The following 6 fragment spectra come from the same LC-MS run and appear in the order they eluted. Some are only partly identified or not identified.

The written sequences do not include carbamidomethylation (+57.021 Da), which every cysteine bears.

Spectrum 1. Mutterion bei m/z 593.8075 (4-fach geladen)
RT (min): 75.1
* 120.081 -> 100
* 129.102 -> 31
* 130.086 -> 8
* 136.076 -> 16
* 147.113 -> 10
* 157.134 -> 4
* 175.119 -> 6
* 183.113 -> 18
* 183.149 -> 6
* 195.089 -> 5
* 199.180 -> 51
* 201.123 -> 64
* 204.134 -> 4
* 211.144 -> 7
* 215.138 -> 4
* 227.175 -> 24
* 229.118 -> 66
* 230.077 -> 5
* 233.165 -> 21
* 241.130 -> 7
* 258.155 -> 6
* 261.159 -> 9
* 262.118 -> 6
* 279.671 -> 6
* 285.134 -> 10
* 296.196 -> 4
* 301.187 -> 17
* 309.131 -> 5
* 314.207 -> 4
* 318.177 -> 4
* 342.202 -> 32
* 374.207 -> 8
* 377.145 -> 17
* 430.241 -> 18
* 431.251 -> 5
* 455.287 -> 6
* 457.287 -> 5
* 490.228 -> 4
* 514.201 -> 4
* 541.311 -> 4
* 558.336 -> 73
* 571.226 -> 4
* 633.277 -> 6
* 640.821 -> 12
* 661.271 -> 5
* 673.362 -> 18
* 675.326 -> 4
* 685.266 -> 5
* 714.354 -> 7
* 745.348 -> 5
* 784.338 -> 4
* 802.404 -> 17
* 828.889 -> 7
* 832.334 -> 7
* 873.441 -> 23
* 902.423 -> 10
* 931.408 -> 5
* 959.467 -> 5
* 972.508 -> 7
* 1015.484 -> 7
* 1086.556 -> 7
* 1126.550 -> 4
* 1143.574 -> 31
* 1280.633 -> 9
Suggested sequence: IDILLFNDFHGNVAEDTRPGK selected as M+1
Confidence: near certain
Interpreted peaks: imm. F (120.081); y1-H2O (129.102); y1-NH3 (130.086); y1 (147.113); int HG (195.089); int IL-CO (199.180); a2 (201.123); y2 (204.134); int IL (227.175); b2 (229.118); int ND (230.077); int LF-CO (233.165); int TR (258.155); int LF (261.159); int FN (262.118); y5 2+ (279.671); int FH (285.134); y3 (301.187); int HGN (309.131); a3 (314.207); b3 (342.202); int FND (377.145); b4 (455.287); y4 (457.287); int LFND (490.228); int NDFH (514.201); y5-NH3 (541.311); y5 (558.336); y12 2+ (640.821); y6 (673.362); y13 2+ (714.354); y7 (802.404); y15 2+ (828.889); y8 (873.441); y16 2+ (902.423); y9 (972.508); y10 (1086.556); y11-NH3 (1126.550); y11 (1143.574); y12 (1280.633)

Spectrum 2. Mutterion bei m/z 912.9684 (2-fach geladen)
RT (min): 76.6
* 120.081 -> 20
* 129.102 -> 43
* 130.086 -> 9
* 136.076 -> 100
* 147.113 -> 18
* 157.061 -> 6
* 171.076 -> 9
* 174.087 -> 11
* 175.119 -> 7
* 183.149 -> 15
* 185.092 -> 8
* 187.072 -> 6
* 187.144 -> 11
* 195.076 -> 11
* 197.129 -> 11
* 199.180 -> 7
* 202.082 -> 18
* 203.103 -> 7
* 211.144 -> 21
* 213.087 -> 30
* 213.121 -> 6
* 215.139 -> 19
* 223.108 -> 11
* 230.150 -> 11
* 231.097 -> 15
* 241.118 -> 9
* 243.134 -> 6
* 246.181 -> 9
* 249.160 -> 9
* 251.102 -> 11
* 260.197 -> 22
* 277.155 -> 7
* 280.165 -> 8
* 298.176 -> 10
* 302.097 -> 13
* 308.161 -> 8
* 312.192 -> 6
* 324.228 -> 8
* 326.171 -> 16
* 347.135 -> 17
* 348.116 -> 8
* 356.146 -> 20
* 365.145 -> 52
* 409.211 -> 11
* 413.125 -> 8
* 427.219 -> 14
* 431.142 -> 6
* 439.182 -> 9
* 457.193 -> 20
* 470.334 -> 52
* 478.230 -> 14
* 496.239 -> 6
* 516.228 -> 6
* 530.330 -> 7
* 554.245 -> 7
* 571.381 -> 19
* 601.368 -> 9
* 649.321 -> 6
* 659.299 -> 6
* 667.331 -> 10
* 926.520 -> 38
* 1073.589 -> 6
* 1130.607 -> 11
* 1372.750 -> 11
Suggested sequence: ETLTSYGFPE(me)DTPIIK
Confidence: likely
Runners-up: ETLTSYGFPED(me)TPIIK [long shot]
Same sequence; the site is what is uncertain.
Interpreted peaks for the first candidate: imm. F (120.081); y1-H2O (129.102); y1-NH3 (130.086); imm. Y (136.076); y1 (147.113); a2 (203.103); b2-H2O (213.087); b2 (231.097); y2 (260.197); int TPI (312.192); int PII (324.228); b3-H2O (326.171); int PE(me)D (356.146); b4-H2O (427.219); int PE(me)DT (457.193); y4 (470.334); int PE(me)DTP (554.245); y5 (571.381); int PE(me)DTPI (667.331); y8 (926.520); y9 (1073.589); y10 (1130.607)

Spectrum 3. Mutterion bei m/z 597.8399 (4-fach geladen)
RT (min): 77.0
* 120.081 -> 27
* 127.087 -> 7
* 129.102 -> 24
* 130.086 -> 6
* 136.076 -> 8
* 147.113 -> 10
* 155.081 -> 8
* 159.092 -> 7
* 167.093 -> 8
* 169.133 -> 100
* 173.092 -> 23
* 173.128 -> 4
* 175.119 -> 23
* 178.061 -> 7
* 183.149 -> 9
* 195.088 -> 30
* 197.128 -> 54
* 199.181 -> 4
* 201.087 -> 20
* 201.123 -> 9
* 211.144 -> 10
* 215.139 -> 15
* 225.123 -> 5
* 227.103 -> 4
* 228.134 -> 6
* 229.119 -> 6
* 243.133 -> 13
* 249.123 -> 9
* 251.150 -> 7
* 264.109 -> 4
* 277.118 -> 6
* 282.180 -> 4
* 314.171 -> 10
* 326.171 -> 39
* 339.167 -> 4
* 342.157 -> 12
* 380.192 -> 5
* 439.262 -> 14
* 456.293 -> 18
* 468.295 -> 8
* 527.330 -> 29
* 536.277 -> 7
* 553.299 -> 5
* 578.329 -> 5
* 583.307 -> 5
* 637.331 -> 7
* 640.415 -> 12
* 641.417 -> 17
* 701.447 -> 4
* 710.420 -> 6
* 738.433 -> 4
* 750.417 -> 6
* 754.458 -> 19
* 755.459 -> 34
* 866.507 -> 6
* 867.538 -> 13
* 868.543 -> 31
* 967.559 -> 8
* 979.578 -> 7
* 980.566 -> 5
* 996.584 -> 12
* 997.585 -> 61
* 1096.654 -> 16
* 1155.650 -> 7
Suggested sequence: AELEALIKEDPLVTGVELHIAK
Confidence: very likely
Interpreted peaks: y1-H2O (129.102); y1-NH3 (130.086); y1 (147.113); a2 (173.092); b2 (201.087); y2-NH3 (201.123); b3 (314.171); y4 (468.295); y6 (710.420); y8 (866.507); y9 (967.559)

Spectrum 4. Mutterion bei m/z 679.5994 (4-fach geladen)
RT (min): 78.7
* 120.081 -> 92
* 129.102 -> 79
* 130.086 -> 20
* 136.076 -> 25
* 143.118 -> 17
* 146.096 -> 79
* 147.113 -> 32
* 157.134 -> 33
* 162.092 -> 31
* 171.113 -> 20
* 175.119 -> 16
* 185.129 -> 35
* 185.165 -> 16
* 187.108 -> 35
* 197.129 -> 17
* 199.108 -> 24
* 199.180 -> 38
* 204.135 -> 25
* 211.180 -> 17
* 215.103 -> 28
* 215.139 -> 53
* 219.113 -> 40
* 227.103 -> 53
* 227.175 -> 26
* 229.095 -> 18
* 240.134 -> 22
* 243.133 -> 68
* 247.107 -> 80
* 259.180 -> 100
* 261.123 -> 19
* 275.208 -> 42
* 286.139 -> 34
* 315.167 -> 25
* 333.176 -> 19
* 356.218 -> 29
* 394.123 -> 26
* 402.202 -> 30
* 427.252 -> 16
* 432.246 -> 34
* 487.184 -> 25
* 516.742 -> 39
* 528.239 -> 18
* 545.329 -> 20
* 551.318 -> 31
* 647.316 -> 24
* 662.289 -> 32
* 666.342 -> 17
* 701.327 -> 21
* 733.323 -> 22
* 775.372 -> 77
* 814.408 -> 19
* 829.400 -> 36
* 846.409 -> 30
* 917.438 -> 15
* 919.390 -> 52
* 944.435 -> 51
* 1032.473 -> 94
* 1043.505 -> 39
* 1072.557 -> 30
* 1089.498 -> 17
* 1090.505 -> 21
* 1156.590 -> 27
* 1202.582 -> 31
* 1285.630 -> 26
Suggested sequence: IGFREGDAADVAILELVDYDFEKK selected as M+2
Confidence: near certain
Interpreted peaks: imm. F (120.081); y1-H2O (129.102); y1-NH3 (130.086); imm. Y (136.076); a2 (143.118); y1 (147.113); b2 (171.113); y2 (275.208); int ADV (286.139); int ILE (356.218); int DYD (394.123); int AILE (427.252); b10 2+ (516.742); y4 (551.318); y5 (666.342); b7 (775.372); y6 (829.400); b8 (846.409); b9 (917.438); y7 (944.435); b10 (1032.473); y8 (1043.505); y9 (1156.590); b12 (1202.582); y10 (1285.630)

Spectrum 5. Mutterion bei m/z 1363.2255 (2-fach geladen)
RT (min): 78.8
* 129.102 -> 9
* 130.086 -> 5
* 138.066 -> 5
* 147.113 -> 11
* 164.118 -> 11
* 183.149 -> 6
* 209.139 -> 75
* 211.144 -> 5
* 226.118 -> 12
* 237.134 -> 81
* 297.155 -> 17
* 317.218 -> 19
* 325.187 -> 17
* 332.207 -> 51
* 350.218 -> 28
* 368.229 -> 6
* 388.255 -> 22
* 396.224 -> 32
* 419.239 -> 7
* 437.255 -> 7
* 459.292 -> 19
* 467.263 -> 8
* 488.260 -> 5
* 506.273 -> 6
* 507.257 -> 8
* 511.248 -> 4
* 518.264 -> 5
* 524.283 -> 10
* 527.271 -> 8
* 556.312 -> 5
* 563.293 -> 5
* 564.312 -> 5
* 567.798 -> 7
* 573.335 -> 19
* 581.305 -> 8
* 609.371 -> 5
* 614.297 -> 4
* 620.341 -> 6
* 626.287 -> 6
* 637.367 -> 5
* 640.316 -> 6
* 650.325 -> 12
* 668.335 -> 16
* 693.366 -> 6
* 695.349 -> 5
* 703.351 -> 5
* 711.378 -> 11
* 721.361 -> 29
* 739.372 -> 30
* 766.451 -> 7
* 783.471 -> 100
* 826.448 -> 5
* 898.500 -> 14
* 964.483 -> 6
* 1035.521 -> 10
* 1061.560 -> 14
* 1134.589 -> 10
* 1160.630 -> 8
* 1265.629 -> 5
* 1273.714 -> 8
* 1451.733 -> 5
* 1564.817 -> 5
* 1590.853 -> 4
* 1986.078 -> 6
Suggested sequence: HVISSGSAPQAVMSVLVYDPLNAAGLK selected as M+1
Confidence: near certain
Interpreted peaks: y1-H2O (129.102); y1-NH3 (130.086); y1 (147.113); int PL-CO (183.149); a2 (209.139); int PL (211.144); int PQ (226.118); b2 (237.134); int APQ (297.155); y3 (317.218); int PLN (325.187); b3-H2O (332.207); b3 (350.218); y4 (388.255); int PQAV (396.224); b4-H2O (419.239); b4 (437.255); y5 (459.292); int PLNAA (467.263); b5-H2O (506.273); b5 (524.283); y6-NH3 (556.312); b6-H2O (563.293); y6 (573.335); b6 (581.305); int PQAVMS (614.297); b7-H2O (650.325); b7 (668.335); a8 (711.378); b8-H2O (721.361); b8 (739.372); y8-NH3 (766.451); y8 (783.471); y9 (898.500); b10 (964.483); b11 (1035.521); y10 (1061.560); b12 (1134.589); y11 (1160.630); b13 (1265.629); y12 (1273.714); b15 (1451.733); b16 (1564.817); y15 (1590.853); y19 (1986.078)

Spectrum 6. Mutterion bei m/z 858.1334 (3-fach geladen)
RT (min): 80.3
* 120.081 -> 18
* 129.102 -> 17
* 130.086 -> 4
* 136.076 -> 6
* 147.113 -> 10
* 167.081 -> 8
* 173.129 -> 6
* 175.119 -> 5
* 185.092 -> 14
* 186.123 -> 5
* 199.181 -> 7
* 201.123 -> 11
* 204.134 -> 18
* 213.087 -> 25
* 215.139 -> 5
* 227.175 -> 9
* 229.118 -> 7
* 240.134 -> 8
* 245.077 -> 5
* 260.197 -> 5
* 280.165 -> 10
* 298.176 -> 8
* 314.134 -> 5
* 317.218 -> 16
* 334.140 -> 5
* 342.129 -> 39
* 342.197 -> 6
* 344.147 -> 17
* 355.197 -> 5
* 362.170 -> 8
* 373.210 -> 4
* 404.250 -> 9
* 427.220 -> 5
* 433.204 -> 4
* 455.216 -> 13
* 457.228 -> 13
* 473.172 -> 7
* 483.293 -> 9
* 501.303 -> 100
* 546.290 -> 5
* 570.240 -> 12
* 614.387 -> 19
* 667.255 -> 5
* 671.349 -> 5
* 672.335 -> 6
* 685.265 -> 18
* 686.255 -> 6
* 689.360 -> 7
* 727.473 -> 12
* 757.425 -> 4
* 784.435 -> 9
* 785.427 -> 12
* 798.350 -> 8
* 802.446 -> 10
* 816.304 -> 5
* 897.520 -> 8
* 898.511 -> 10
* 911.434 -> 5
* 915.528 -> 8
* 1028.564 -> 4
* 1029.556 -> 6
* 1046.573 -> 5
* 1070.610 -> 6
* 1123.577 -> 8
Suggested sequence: QKGFEVLIMPDEIDDIIIPSLGK selected as M+2
Confidence: near certain
Interpreted peaks: b2-H2O 2+ (120.081); y1-H2O (129.102); y1-NH3 (130.086); y1 (147.113); int PS-H2O (167.081); int SL-CO (173.129); int PS (185.092); y2-H2O (186.123); int LI-CO (199.181); int SL (201.123); y2 (204.134); int PD (213.087); int LI (227.175); int EV (229.118); b2-NH3 (240.134); int DE (245.077); int IPS-H2O (280.165); int IPS (298.176); y3 (317.218); int GFE (334.140); int PDE (342.129); int IDD (344.147); int PSLG (355.197); y4 (404.250); int PDEI (455.216); int IDDI (457.228); int MPDE (473.172); y5-H2O (483.293); y5 (501.303); int PDEID (570.240); y6 (614.387); b6-H2O (671.349); b6-NH3 (672.335); int PDEIDD (685.265); b6 (689.360); y7 (727.473); b7-H2O (784.435); b7 (802.446); b8-H2O (897.520); b8-NH3 (898.511); b8 (915.528); b9-H2O (1028.564); b9 (1046.573); y10 (1070.610)

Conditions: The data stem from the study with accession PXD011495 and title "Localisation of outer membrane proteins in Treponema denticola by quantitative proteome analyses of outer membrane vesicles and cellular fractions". Sample species: Treponema denticola ATCC 35405. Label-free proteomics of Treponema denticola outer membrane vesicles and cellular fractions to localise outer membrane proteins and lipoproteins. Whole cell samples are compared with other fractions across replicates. The sample: strain: ATCC 35405. The protease here was trypsin. Spectra from Q Exactive.